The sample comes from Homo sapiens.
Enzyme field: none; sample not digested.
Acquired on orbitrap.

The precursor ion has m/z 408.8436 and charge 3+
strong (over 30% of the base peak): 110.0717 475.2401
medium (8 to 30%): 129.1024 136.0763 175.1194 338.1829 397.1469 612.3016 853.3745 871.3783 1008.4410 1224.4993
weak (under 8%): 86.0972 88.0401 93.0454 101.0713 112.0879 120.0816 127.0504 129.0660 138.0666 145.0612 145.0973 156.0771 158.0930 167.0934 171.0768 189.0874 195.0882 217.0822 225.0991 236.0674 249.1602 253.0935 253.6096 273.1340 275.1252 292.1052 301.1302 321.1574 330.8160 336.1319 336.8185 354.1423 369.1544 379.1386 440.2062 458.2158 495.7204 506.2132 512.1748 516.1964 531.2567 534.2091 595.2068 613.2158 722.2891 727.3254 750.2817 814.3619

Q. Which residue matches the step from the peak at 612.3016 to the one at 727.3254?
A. The spacing comes out at 115.0238. That corresponds to aspartate (D), residue mass 115.0269.

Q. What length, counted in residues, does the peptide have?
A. Residue count: 10.

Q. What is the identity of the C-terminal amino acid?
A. Arginine, R.

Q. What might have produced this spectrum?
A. TDHGSDHHYR 99%

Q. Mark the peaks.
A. 175.1194 y1+, 338.1829 y2+, 475.2401 y3+, 612.3016 y4+, 727.3254 y5+, 814.3619 y6+, 871.3783 y7+, 1008.4410 y8+, 336.8185 y8+++, 217.0822 b2+, 354.1423 b3+, 613.2158 b6+, 750.2817 b7+, 158.0930 y1-NH3+, 321.1574 y2-NH3+, 458.2158 y3-NH3+, 853.3745 y7-H2O+, 495.7204 y8-H2O++, 336.1319 b3-H2O+, 595.2068 b6-H2O+, 189.0874 a2+, 722.2891 a7+, 127.0504 GS-H2O internal, 145.0612 GS internal, 167.0934 HG-CO internal, 195.0882 HG internal, 225.0991 DH-CO internal, 253.0935 DH internal, 273.1340 HY-CO internal, 275.1252 HH internal, 301.1302 HY internal, 397.1469 DHGS internal, 88.0401 immonium D, 110.0717 immonium H, 112.0879 immonium R-NH3, 136.0763 immonium Y